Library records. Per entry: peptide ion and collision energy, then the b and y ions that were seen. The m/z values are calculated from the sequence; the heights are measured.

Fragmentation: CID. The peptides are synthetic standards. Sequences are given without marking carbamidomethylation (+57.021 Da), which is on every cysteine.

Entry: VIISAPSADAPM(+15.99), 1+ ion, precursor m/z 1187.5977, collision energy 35
334.143 1 y_3
413.276 1 b_4
449.170 1 y_4
484.313 5 b_5
520.207 1 y_5
581.366 2 b_6
607.239 1 y_6
668.398 3 b_7
704.292 95 y_7
739.435 8 b_8
775.329 22 y_8
854.462 23 b_9
862.361 24 y_9
925.499 100 b_10
975.445 17 y_10
1022.552 4 b_11
1088.529 1 y_11

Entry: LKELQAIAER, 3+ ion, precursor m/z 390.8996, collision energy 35
152.584 1 y_2++
175.119 9 y_1
186.118 2 b_3++
188.103 4 y_3++
242.186 7 b_2
244.645 23 y_4++
280.164 11 y_5++
304.162 16 y_2
306.689 30 b_5++
342.208 23 b_6++
344.193 3 y_6++
371.229 5 b_3
375.199 100 y_3
398.750 11 b_7++
400.735 1 y_7++
465.256 5 y_8++
484.313 4 b_4
488.283 28 y_4
498.790 5 b_9++
529.304 15 y_9++
559.320 30 y_5
612.372 8 b_5
683.409 26 b_6
687.378 1 y_6
796.493 1 b_7
800.462 1 y_7
867.530 1 b_8

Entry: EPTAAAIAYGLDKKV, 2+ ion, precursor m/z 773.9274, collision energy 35
227.103 1 b_2
246.181 13 y_2
328.150 1 b_3
374.276 48 y_3
399.187 2 b_4
447.258 1 y_8++
470.225 5 b_5
489.303 10 y_4
503.800 1 y_9++
539.319 3 y_10++
541.262 13 b_6
574.837 5 y_11++
602.387 7 y_5
610.356 7 y_12++
651.340 4 b_13++
654.346 12 b_7
659.409 39 y_6
660.880 23 y_13++
709.406 54 y_14++
715.388 58 b_14++
725.383 25 b_8
822.472 50 y_7
888.446 11 b_9
893.509 100 y_8
945.468 4 b_10
1006.593 59 y_9
1058.552 9 b_11
1077.630 57 y_10
1148.667 29 y_11
1173.579 25 b_12
1219.704 8 y_12
1301.674 11 b_13
1320.752 5 y_13
1429.769 1 b_14

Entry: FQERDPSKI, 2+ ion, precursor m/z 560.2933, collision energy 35
260.197 7 y_2
276.134 6 b_2
281.143 1 b_4++
338.656 1 b_5++
347.229 1 y_3
358.208 1 y_6++
387.182 1 b_6++
405.177 2 b_3
422.730 1 y_7++
430.698 1 b_7++
444.282 65 y_4
486.759 3 y_8++
494.746 27 b_8++
676.305 100 b_5
715.410 3 y_6
773.358 2 b_6
844.452 5 y_7
860.390 19 b_7
972.511 1 y_8
988.485 1 b_8

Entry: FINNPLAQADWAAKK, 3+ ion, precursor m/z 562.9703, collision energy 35
209.145 1 y_4++
261.160 7 b_2
275.208 1 y_2
302.184 2 y_5++
346.245 1 y_3
359.698 1 y_6++
375.203 1 b_3
395.216 1 y_7++
417.282 2 y_4
459.246 1 y_8++
489.246 2 b_4
494.764 1 y_9++
551.306 1 y_10++
586.298 1 b_5
599.833 10 y_11++
603.361 2 y_5
656.854 8 y_12++
699.382 1 b_6
713.875 100 y_13++
718.388 1 y_6
770.418 12 y_14++
770.420 12 b_7
770.899 12 b_14++
789.425 1 y_7
898.478 1 b_8
917.484 1 y_8
969.515 1 b_9
988.521 1 y_9
1084.542 1 b_10
1101.605 1 y_10
1198.658 1 y_11
1270.621 1 b_11
1412.696 1 b_13

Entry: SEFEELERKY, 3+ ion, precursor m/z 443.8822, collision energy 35
155.592 1 y_2++
182.081 1 y_1
217.082 10 b_2
233.642 1 y_3++
298.164 1 y_4++
310.176 1 y_2
354.706 2 y_5++
364.150 1 b_3
419.227 1 y_6++
466.277 1 y_3
483.748 5 y_7++
493.193 1 b_4
510.735 1 b_8++
557.282 100 y_8++
574.783 1 b_9++
595.320 1 y_4
621.804 2 y_9++
622.235 2 b_5
708.404 1 y_5
735.320 1 b_6
837.446 1 y_6
864.362 1 b_7
1020.463 1 b_8

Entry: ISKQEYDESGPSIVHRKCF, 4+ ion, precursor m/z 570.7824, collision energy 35
166.086 1 y_1
201.123 3 b_2
204.109 1 y_4+++
229.142 1 b_4++
282.818 1 y_6+++
305.660 1 y_4++
320.513 1 y_7+++
326.117 2 y_2
329.218 1 b_3
374.190 2 y_5++
375.195 7 b_6++
381.875 8 y_9+++
400.882 4 y_10+++
423.724 7 y_6++
429.892 3 y_11+++
432.709 14 b_7++
454.212 1 y_3
457.277 2 b_4
472.907 5 y_12+++
480.266 5 y_7++
497.230 8 b_8++
511.249 3 y_13+++
523.782 7 y_8++
540.746 5 b_9++
557.606 5 b_15+++
565.603 1 y_14+++
586.320 4 b_5
600.819 32 y_10++
608.618 1 y_15+++
609.639 1 b_16+++
610.313 2 y_4
644.335 100 y_11++
651.304 3 y_16+++
652.338 5 b_17+++
661.299 1 b_12++
694.002 21 y_17+++
705.681 2 b_18+++
708.856 44 y_12++
717.841 24 b_13++
747.372 5 y_5
749.383 8 b_6
766.370 50 y_13++
767.375 16 b_14++
846.440 4 y_6
847.901 6 y_14++
864.410 5 b_7
912.423 3 y_15++
959.524 1 y_7
976.452 7 y_16++
993.452 2 b_8
1046.556 1 y_8
1080.484 1 b_9
1137.506 1 b_10
1143.609 1 y_9
1200.631 1 y_10

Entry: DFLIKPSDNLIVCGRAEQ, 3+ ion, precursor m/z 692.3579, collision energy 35
263.103 2 b_2
276.119 1 y_2
280.643 1 y_5++
309.186 1 b_5++
347.156 2 y_3
360.658 4 y_6++
376.187 4 b_3
401.229 1 b_7++
410.193 17 y_7++
466.735 6 y_8++
489.271 6 b_4
503.257 2 y_4
515.764 2 b_9++
560.279 20 y_5
572.306 18 b_10++
580.298 1 y_10++
617.366 4 b_5
628.848 39 b_11++
637.812 1 y_11++
678.382 17 b_12++
681.328 1 y_12++
714.419 1 b_6
720.309 33 y_6
729.854 3 y_13++
758.397 8 b_13++
786.908 2 b_14++
793.901 5 y_14++
801.451 3 b_7
819.378 47 y_7
850.443 6 y_15++
864.959 17 b_15++
900.477 18 b_16++
906.985 6 y_16++
916.477 1 b_8
932.462 7 y_8
964.999 100 b_17++
980.520 1 y_17++
1030.520 4 b_9
1045.546 1 y_9
1143.604 13 b_10
1159.589 1 y_10
1256.688 7 b_11
1274.616 1 y_11
1355.757 1 b_12
1361.648 1 y_12

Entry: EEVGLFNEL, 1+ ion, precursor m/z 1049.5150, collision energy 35
358.161 2 b_3
375.187 4 y_3
415.182 3 b_4
522.256 22 y_4
528.266 22 b_5
635.340 10 y_5
675.335 54 b_6
692.361 34 y_6
789.378 24 b_7
791.430 77 y_7
918.420 100 b_8
920.472 1 y_8

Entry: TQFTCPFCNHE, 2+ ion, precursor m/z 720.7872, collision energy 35
230.114 20 b_2
285.119 2 y_2
377.182 15 b_3
399.162 4 y_3
402.161 1 y_6++
478.230 11 b_4
482.176 4 y_7++
532.700 2 y_8++
559.193 11 y_4
606.234 21 y_9++
638.260 25 b_5
647.261 5 b_10++
670.263 3 y_10++
706.261 5 y_5
735.313 1 b_6
803.314 100 y_6
882.381 4 b_7
963.345 39 y_7
1042.412 3 b_8
1064.392 44 y_8
1156.455 1 b_9
1211.461 73 y_9

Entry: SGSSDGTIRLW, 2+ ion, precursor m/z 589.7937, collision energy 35
205.097 37 y_1
232.093 7 b_3
318.181 49 y_2
319.125 9 b_4
373.221 1 y_6++
430.735 2 y_7++
431.207 8 b_9++
434.152 31 b_5
474.251 100 y_8++
474.282 100 y_3
487.749 25 b_10++
491.173 8 b_6
517.767 24 y_9++
546.278 4 y_10++
688.414 25 y_5
705.305 13 b_8
745.436 77 y_6
860.462 33 y_7
861.406 84 b_9
947.495 20 y_8
974.490 83 b_10
1034.526 3 y_9
1091.548 1 y_10

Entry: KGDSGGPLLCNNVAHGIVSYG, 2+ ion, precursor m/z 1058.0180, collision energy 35
301.151 1 b_3
326.135 1 y_3
388.183 1 b_4
425.203 2 y_4
445.204 2 b_5
493.242 1 b_10++
502.226 7 b_6
538.287 1 y_5
550.264 1 b_11++
595.309 2 y_6
599.278 1 b_7
607.285 1 b_12++
692.338 2 b_14++
702.340 1 y_13++
712.362 10 b_8
732.367 30 y_7
758.882 3 y_14++
760.867 9 b_15++
789.378 45 b_16++
803.405 16 y_8
807.409 4 y_15++
825.446 23 b_9
835.920 1 y_16++
845.920 75 b_17++
864.430 3 y_17++
895.454 100 b_18++
902.473 5 y_9
907.946 2 y_18++
938.970 30 b_19++
965.460 41 y_19++
985.477 9 b_10
993.971 3 y_20++
1016.516 4 y_10
1020.502 40 b_20++
1099.520 5 b_11
1130.559 6 y_11
1213.563 5 b_12
1290.590 19 y_12
1312.631 19 b_13
1383.669 30 b_14
1403.674 10 y_13
1516.758 1 y_14
1520.727 21 b_15
1577.749 2 b_16
1613.810 4 y_15
1670.832 2 y_16
1690.833 1 b_17
1727.853 2 y_17
1789.901 1 b_18
1814.885 6 y_18
1876.933 1 b_19
1929.912 1 y_19
1986.934 1 y_20

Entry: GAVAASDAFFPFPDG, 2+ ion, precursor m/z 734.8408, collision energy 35
228.134 1 b_3
288.119 34 y_3
299.171 3 b_4
370.208 10 b_5
435.187 5 y_4
457.241 6 b_6
532.240 73 y_5
572.267 9 b_7
643.305 12 b_8
679.309 100 y_6
790.373 73 b_9
826.377 17 y_7
897.414 14 y_8
937.441 74 b_10
1012.441 13 y_9
1034.494 4 b_11
1099.473 19 y_10
1170.510 8 y_11
1181.563 43 b_12
1241.547 11 y_12
1278.615 2 b_13